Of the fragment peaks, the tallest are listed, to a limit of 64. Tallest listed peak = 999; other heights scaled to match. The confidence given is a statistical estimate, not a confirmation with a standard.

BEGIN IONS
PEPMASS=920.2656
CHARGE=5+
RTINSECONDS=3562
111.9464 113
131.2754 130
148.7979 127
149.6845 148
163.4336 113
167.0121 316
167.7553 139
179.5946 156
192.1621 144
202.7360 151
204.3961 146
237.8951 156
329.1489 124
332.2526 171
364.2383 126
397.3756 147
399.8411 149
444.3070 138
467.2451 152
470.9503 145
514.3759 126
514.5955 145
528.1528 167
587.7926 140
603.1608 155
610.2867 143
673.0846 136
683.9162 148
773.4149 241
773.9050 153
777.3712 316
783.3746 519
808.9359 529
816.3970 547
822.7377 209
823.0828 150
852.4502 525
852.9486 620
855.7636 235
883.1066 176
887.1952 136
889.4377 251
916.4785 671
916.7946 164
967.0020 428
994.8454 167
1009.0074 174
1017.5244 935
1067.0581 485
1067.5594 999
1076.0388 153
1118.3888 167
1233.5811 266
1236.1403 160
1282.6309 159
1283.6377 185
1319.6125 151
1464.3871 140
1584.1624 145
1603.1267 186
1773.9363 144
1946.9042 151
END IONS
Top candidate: KNREELDKYWSQQIEESTTVVTTQSAEVGAAETTLTELRR - 0.60
Marked peaks: y(20)^2+i = 1067.5594 | y(19)^2 = 1017.5244 | y(17)^2 = 916.4785 | y(16)^2+i = 852.9486 | y(15)^2 = 808.9359 | y(16)^2 = 852.4502 | y(20)^2 = 1067.0581 | y(18)^2 = 967.0020 | y(14)^2 = 773.4149 | y(19)-17^2 = 1009.0074 | b(21)^2 = 1282.6309 | y(3) = 444.3070

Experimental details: Species sampled: Homo sapiens. Sample details: clinical group: histologically normal; time: fetal; material: ovary; extract: basic reversed-phase peptide fractionation; method: basic reversed-phase fractionation, LTQ Orbitrap Velos; fraction: 11. The protease used was trypsin. Ion dissociation was performed by HCD.